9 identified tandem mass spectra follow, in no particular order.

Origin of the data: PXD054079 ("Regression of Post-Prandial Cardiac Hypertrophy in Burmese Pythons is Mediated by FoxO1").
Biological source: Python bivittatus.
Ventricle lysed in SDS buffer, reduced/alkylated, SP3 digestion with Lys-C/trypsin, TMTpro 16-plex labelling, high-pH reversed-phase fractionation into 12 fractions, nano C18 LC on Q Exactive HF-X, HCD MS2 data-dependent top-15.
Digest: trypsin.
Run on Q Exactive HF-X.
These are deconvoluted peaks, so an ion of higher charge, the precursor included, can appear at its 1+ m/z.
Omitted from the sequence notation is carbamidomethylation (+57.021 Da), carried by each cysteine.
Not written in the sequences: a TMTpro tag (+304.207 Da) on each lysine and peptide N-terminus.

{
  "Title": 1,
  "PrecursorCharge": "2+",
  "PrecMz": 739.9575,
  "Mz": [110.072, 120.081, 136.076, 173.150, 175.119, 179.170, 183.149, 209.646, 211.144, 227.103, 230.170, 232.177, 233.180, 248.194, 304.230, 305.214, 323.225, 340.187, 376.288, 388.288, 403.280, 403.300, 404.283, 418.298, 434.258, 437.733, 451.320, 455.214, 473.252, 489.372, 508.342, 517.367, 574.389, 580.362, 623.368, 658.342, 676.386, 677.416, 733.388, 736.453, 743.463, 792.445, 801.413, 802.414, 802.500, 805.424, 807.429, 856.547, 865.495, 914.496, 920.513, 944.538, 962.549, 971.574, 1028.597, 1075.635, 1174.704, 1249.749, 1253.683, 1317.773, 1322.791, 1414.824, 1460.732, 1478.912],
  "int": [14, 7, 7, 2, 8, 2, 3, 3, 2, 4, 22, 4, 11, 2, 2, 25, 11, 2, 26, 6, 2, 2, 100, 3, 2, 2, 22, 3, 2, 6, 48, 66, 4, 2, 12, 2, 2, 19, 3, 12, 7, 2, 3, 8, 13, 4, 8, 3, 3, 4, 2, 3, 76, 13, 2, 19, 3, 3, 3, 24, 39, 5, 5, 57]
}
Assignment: VLGLDPEK, high, 99%
Elemental formula: C55[13C]14H117N11[15N]4O19 | Monoisotopic mass: 1477.9001 Da
Peak assignments: 404.283 b1, 962.549 y6, 517.367 b2, 1478.912 p, 376.288 a1, 305.214 tag ion, 451.320 y1, 1075.635 y7, 677.416 y3, 802.500 b5, 489.372 a2, 574.389 b3, 227.103 PE internal, 455.214 LDPE internal, 944.538 y6-H2O, 1028.597 b7, 580.362 y2, 792.445 y4

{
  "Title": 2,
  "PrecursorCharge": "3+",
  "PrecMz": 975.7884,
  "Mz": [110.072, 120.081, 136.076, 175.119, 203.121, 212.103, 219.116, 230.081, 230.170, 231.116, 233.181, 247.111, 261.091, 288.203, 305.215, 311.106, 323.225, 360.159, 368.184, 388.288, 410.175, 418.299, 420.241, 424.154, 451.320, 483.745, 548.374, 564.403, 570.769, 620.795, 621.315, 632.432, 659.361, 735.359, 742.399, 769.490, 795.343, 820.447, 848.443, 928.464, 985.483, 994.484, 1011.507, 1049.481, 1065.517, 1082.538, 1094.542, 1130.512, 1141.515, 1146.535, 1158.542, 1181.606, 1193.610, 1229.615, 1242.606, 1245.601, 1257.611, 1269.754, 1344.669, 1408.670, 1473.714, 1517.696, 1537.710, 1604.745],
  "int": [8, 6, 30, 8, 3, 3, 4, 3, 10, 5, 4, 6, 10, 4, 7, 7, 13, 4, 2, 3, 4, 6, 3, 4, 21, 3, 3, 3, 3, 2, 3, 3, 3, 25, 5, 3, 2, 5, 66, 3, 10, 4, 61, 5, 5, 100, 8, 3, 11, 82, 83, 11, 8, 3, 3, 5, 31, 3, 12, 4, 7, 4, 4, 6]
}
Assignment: DNSNLYM[Oxidation]VMEYVPGGEM[Oxidation]FSHLR, high, 99%
Elemental formula: C121[13C]7H194N30[15N]2O40S3 | Monoisotopic mass: 2924.3468 Da
Peak assignments: 1082.538 y10-CH4SO, 1158.542 b7, 1146.535 y10, 848.443 b5, 1011.507 b6, 1257.611 b8, 136.076 immonium Y, 735.359 b4, 1344.669 y12-CH4SO, 1141.515 b7-NH3, 1181.606 y11-CH4SO, 261.091 ME internal, 985.483 y9-CH4SO, 110.072 immonium H, 1193.610 b8-CH4SO, 175.119 y1, 1094.542 b7-CH4SO, 311.106 YM[Oxidation] internal, 305.215 tag ion, 1473.714 y13-CH4SO, 1604.745 y14-CH4SO, 120.081 immonium F, 247.111 M[Oxidation]V internal, 820.447 a5, 1049.481 y9, 1245.601 y11, 231.116 VM internal, 742.399 y6-CH4SO, 1517.696 b10, 1408.670 y12, 424.154 MEY internal, 410.175 YM[Oxidation]V internal, 360.159 VME internal, 994.484 b6-NH3, 1537.710 y13, 288.203 y2, 219.116 M[Oxidation]V-CO internal, 1229.615 a8, 420.241 b1, 212.103 PGG internal, 928.464 y8-CH4SO, 621.315 b3, 203.121 VM-CO internal, 659.361 y5

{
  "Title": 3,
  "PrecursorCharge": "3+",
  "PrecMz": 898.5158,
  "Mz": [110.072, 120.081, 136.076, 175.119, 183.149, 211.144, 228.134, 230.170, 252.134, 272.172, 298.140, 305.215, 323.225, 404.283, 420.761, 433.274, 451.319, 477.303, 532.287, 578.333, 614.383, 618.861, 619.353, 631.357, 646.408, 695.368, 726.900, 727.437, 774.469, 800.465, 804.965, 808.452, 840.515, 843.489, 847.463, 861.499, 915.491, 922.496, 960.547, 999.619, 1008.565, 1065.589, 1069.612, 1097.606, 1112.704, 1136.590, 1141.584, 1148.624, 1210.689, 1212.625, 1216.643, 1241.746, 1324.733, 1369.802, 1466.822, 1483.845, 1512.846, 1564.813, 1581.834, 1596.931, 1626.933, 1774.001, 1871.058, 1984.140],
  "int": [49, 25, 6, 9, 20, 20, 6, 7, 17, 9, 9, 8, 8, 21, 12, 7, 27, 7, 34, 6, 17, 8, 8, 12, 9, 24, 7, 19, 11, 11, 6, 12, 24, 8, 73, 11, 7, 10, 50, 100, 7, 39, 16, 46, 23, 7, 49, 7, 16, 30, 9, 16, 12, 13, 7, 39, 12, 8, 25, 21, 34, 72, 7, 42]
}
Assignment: QWLDLHLNQEIPTSLLILSR, high, 99%
Elemental formula: C117[13C]7H202N30[15N]2O34 | Monoisotopic mass: 2692.5237 Da
Peak assignments: 999.619 y9, 847.463 b4, 960.547 b5, 110.072 immonium H, 1097.606 b6, 1483.845 y13, 1581.834 b10, 1112.704 y10, 1596.931 y14, 211.144 IP internal, 183.149 IP-CO internal, 1241.746 y11, 1069.612 a6, 1210.689 b7, 1369.802 y12, 1324.733 b8, 175.119 y1, 619.353 b2, 1564.813 b10-NH3, 305.215 tag ion, 1466.822 y13-NH3, 726.900 b9++, 433.274 b1, 228.134 LN internal

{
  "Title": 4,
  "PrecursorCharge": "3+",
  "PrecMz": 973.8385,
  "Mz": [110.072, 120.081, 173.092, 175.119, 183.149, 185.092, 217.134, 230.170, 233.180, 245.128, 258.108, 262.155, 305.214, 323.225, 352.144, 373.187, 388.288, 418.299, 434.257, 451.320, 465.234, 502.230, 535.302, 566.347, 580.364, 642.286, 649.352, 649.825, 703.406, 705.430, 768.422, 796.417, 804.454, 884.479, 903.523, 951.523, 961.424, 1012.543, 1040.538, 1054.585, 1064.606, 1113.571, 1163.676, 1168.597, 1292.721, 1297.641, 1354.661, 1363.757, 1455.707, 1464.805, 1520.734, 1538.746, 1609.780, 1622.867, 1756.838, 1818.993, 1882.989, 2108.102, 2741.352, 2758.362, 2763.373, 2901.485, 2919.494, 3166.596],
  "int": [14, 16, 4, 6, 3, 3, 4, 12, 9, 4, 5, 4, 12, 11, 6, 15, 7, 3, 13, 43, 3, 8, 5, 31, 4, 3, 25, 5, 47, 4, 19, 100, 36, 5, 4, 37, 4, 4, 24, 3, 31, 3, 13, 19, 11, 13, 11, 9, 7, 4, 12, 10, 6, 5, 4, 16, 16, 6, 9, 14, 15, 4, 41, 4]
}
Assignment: ETNFPFQEGTTAEVLFTHDK, high, 99%
Elemental formula: C120[13C]14H201N27[15N]4O41 | Monoisotopic mass: 2918.4947 Da
Peak assignments: 796.417 b4, 703.406 y3, 451.320 y1, 2919.494 p, 951.523 y5, 804.454 y4, 566.347 y2, 1064.606 y6, 649.352 b3, 1040.538 b6, 1168.597 b7, 768.422 a4, 120.081 immonium F, 373.187 PFQ internal, 110.072 immonium H, 1163.676 y7, 1297.641 b8, 434.257 b1, 305.214 tag ion, 1292.721 y8, 1354.661 b9, 1538.746 b11-H2O, 1363.757 y9, 502.230 PFQE internal, 1455.707 b10, 1609.780 b12-H2O, 535.302 b2, 1622.867 y12, 258.108 QE internal, 1464.805 y10, 217.134 FP-CO internal, 1756.838 b13, 245.128 FP internal, 173.092 TA internal, 1012.543 a6

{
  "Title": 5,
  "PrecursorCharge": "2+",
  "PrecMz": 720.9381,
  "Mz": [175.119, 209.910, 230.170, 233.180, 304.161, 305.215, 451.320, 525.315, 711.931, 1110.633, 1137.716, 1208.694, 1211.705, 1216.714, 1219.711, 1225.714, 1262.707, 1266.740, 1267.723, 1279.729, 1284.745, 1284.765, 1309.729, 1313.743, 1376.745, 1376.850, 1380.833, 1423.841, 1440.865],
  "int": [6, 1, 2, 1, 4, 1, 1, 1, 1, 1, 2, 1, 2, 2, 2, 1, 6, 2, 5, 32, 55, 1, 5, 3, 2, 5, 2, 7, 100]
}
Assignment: SALKEER, fairly high, 90%
Elemental formula: C50[13C]14H111N13[15N]4O19 | Monoisotopic mass: 1439.8593 Da
Peak assignments: 1440.865 p, 175.119 y1, 304.161 y2, 1137.716 b5, 1266.740 b6, 305.215 tag ion, 711.931 p-H2O++, 525.315 y6++

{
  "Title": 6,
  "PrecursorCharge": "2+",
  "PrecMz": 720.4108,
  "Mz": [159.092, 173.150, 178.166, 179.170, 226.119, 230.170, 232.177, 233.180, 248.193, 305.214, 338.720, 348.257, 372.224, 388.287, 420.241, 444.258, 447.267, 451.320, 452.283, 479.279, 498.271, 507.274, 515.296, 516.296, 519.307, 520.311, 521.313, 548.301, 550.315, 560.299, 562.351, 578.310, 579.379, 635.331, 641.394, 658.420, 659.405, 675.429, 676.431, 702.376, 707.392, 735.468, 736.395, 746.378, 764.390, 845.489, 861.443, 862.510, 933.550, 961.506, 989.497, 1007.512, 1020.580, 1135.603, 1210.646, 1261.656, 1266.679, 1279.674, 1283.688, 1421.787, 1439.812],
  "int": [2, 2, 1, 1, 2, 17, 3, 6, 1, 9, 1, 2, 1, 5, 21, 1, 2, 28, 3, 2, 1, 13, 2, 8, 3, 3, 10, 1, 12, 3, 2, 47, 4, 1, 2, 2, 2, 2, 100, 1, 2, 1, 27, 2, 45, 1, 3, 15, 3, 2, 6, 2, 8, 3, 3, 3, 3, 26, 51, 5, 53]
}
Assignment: DSAWPQK, high, 99%
Elemental formula: C53[13C]14H104N12[15N]4O18 | Monoisotopic mass: 1438.8066 Da
Peak assignments: 676.431 y3, 1439.812 p, 578.310 b3, 764.390 b4, 451.320 y1, 736.395 a4, 420.241 b1, 862.510 y4, 507.274 b2, 550.315 a3, 305.214 tag ion, 1020.580 y6, 989.497 b6, 579.379 y2, 560.299 b3-H2O, 933.550 y5, 861.443 b5, 226.119 PQ internal, 479.279 a2, 159.092 immonium W, 746.378 b4-H2O, 659.405 y3-NH3, 562.351 y2-NH3, 961.506 a6, 658.420 y3-H2O, 845.489 y4-NH3

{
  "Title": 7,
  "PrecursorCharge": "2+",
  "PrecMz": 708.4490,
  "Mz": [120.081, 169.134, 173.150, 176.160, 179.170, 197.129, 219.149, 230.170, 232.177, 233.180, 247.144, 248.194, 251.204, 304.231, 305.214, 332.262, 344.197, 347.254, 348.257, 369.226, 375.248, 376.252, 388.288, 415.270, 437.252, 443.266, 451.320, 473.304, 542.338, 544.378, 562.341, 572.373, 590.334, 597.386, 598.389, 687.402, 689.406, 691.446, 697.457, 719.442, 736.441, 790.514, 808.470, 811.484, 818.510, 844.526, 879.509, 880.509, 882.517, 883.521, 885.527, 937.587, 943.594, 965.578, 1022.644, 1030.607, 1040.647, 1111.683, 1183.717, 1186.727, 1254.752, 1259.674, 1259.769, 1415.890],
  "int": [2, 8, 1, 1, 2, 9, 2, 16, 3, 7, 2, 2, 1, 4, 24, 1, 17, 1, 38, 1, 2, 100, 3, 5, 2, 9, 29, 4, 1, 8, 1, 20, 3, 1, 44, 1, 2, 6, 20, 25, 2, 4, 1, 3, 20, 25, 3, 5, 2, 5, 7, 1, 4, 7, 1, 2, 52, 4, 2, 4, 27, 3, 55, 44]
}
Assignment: APVFVFK, high, 99%
Elemental formula: C58[13C]14H112N10[15N]4O14 | Monoisotopic mass: 1414.8834 Da
Peak assignments: 376.252 b1, 1040.647 y6, 598.389 y2, 1415.890 p, 348.257 a1, 451.320 y1, 844.526 y4, 719.442 b4, 305.214 tag ion, 818.510 b5, 697.457 y3, 572.373 b3, 344.197 PVF internal, 197.129 PV internal, 443.266 PVFV internal, 544.378 a3, 169.134 PV-CO internal, 965.578 b6, 691.446 a4, 790.514 a5, 473.304 b2, 943.594 y5, 590.334 PVFVF internal, 120.081 immonium F, 247.144 VF internal, 219.149 VF-CO internal, 937.587 a6

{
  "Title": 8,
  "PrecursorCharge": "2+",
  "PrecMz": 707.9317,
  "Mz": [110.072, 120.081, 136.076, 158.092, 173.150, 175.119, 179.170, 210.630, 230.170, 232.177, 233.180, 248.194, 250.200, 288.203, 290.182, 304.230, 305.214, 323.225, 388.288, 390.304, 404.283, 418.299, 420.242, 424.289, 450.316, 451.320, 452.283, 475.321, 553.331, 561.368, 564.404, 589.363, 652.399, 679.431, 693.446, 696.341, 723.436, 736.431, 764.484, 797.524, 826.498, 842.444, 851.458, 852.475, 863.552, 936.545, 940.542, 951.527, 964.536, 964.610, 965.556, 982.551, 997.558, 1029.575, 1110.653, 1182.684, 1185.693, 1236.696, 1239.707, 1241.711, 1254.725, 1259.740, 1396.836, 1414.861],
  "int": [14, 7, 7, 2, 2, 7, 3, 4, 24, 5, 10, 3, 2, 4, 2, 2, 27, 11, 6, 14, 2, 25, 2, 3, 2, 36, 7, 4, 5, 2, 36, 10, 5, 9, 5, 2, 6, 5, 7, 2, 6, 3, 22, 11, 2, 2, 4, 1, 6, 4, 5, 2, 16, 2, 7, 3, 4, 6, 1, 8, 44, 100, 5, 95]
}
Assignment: IGNFDLK, high, 99%
Elemental formula: C53[13C]14H109N11[15N]4O17 | Monoisotopic mass: 1413.8477 Da
Peak assignments: 1414.861 p, 564.404 y2, 451.320 y1, 305.214 tag ion, 418.299 b1, 851.458 b5, 997.558 y6, 390.304 a1, 852.475 b5 13C, 589.363 b3, 679.431 y3, 120.081 immonium F, 964.536 b6, 826.498 y4, 736.431 b4, 965.556 b6 13C, 475.321 b2, 940.542 y5, 561.368 a3, 936.545 a6

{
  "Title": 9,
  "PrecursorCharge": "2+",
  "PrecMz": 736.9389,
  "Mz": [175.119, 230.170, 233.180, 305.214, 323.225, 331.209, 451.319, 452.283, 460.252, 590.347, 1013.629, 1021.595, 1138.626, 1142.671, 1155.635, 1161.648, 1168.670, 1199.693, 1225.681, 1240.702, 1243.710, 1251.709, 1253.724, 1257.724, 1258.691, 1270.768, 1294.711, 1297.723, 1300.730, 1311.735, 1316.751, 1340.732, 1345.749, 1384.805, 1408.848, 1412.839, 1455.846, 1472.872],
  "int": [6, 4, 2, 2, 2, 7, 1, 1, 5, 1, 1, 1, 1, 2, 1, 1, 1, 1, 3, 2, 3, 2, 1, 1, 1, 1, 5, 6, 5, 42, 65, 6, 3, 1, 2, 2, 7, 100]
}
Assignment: FKEEGVR, fairly high, 90%
Elemental formula: C54[13C]14H111N13[15N]4O18 | Monoisotopic mass: 1471.8644 Da
Peak assignments: 1472.872 p, 331.209 y3, 175.119 y1, 460.252 y4, 1142.671 b4, 305.214 tag ion, 1013.629 b3, 452.283 b1, 1199.693 b5, 1021.595 y6